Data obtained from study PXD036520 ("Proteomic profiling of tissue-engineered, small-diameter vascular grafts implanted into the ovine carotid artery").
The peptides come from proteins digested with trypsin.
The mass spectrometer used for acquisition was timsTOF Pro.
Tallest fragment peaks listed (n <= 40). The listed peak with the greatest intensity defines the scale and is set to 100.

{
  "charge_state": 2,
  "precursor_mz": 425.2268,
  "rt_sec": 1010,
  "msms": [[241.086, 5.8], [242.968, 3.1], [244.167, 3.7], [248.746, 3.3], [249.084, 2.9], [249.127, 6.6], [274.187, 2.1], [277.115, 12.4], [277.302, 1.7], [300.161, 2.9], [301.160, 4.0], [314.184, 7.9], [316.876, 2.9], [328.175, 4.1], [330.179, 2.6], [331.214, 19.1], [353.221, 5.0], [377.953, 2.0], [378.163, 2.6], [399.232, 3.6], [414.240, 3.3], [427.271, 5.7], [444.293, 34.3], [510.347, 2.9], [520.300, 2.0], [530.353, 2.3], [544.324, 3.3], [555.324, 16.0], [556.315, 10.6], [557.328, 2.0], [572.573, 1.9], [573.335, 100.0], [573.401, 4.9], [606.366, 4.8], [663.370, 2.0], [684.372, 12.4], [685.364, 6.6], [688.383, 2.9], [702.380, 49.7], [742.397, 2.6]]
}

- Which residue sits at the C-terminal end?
  That is arginine (R).

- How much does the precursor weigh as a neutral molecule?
  Using (m/z − 1.00728) × 2, the mass is 848.439 Da.

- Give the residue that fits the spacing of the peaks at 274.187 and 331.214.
  The gap comes to 57.027. The residue that fits is glycine (G), residue mass 57.021.

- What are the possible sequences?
  FEELGVR (0.99)

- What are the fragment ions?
  y2 274.19, y3 331.21, y4 444.29, y5 573.34, y6 702.38, b2 277.12, y3-NH3 314.18, y4-NH3 427.27, y5-H2O 555.32, y5-NH3 556.32, y6-H2O 684.37, a2 249.13, a3 378.16